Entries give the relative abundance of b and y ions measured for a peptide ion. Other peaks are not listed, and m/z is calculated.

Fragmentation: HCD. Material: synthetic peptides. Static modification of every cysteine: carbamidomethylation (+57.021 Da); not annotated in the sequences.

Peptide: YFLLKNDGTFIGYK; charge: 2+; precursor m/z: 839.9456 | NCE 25
147.113(10) = y1
310.176(9) = y2
311.139(72) = b2
367.198(45) = y3
424.223(95) = b3
480.282(9) = y4
537.307(25) = b4
571.796(17) = y10^2
628.338(41) = y11^2
684.880(93) = y12^2
758.414(28) = y13^2
779.445(7) = b6
785.419(42) = y7
894.472(22) = b7
900.446(19) = y8
1014.489(100) = y9
1052.541(7) = b9
1142.584(81) = y10
1199.609(7) = b10
1255.668(49) = y11
1312.694(20) = b11
1368.752(17) = y12
1369.715(9) = b12
1532.778(7) = b13

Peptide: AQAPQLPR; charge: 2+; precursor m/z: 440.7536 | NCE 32
175.119(9) = y1
200.103(65) = b2
271.140(12) = b3
272.172(14) = y2
305.687(26) = y5^2
341.206(2) = y6^2
385.256(10) = y3
513.314(14) = y4
610.367(100) = y5
681.404(80) = y6

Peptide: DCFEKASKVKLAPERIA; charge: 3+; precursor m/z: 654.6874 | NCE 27
276.065(39) = b2
449.279(28) = y8^2
498.814(6) = y9^2
533.255(11) = b9^2
552.176(11) = b4
585.336(100) = y5
597.303(61) = b10^2
606.377(11) = y11^2
641.896(17) = y12^2
653.845(44) = b11^2
656.373(89) = y6
689.363(83) = b12^2
705.943(28) = y13^2
769.457(83) = y7
770.464(61) = y14^2
838.340(6) = b7
843.999(44) = y15^2
897.552(22) = y8
966.435(11) = b8
1065.503(17) = b9